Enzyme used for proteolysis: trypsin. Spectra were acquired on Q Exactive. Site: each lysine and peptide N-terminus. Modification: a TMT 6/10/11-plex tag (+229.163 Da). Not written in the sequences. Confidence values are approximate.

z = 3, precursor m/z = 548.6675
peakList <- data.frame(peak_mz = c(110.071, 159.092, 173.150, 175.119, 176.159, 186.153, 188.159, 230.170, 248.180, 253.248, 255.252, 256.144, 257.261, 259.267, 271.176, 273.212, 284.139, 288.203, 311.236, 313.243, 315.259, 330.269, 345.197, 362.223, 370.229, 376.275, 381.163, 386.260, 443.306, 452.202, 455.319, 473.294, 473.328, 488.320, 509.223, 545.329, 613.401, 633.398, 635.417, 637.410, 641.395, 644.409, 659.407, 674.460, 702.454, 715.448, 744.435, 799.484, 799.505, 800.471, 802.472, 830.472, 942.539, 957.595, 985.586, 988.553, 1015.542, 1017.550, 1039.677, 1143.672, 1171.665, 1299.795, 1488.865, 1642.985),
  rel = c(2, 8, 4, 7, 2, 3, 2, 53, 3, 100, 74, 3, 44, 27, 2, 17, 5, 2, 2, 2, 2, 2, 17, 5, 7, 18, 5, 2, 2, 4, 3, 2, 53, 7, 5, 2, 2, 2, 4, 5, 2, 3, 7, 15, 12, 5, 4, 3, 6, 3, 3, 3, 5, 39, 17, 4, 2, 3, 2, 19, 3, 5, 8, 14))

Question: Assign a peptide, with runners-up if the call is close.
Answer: DKPWWPK
Confidence: secure

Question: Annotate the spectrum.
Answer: 376.28: y1; 473.33: y2; 659.41: y3; 942.54: y5; 1299.80: y6; 345.20: b1; 702.45: b2; 799.51: b3; 985.59: b4; 1171.67: b5; 455.32: y2-H2O; 641.40: y3-H2O; 674.46: a2; 957.60: a4; 1143.67: a5; 159.09: imm(W); 230.17: cleaved tag